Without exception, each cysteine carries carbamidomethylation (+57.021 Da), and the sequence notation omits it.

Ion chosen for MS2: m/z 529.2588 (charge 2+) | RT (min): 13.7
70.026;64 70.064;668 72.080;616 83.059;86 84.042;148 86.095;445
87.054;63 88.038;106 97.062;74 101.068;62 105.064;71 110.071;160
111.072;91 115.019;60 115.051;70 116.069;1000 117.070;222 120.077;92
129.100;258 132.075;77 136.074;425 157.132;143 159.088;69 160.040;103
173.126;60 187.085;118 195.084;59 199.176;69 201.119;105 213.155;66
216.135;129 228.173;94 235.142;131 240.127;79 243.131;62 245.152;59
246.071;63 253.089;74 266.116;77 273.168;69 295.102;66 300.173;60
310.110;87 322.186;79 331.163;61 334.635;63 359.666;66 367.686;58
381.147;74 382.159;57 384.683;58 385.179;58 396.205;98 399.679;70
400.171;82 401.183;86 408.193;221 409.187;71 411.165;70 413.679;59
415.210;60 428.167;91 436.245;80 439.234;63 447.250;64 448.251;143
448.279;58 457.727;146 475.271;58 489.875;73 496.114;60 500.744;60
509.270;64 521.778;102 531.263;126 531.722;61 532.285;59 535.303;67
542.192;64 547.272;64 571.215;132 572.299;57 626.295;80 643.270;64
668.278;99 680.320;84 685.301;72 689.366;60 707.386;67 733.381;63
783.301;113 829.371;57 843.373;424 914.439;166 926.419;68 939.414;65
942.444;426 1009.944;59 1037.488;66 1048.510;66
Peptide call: WIDHQYVP
How sure: likely
Precursor neutral mass: 1056.503 Da
Fragment ions: 70.06 is P immonium, 72.08 is V immonium, 86.10 is L/I immonium, 88.04 is D immonium, 110.07 is H immonium, 116.07 is y1, 136.07 is Y immonium, 300.17 is b2, 413.68 is b6-NH3 2+, 626.30 is y5-NH3, 680.32 is b5, 843.37 is b6, 942.44 is b7

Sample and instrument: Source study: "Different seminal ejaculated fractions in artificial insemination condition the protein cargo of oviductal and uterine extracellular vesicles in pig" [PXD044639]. The sample was prepared from Sus scrofa domesticus. Experimental condition: strain: Large White x Landrace crossbred sows; time: day 6 after onset of estrus or insemination; method: Agilent 6550 Q-TOF, reversed-phase C18, positive ESI, auto MS/MS. The proteins underwent trypsin digestion. Fragmented using CID.